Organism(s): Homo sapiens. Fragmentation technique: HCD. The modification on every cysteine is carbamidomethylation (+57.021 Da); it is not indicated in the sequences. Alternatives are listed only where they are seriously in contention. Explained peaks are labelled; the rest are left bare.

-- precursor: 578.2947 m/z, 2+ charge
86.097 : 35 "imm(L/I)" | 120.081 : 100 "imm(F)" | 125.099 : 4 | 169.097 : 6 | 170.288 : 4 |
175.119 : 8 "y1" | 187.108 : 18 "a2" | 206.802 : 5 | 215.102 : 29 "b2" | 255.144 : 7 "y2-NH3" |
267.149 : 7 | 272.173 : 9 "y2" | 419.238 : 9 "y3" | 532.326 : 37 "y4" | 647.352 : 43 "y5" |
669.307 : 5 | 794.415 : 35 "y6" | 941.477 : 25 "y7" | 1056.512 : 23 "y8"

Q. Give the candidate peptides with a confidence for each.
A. VDFFDIFPR, confident, 99%

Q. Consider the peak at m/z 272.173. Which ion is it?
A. The peak at m/z 272.173 is assigned to y2, which represents the last 2 residues (PR), charge 1+.

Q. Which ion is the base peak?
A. That's imm(F) at m/z 120.081, in other words the immonium ion of phenylalanine.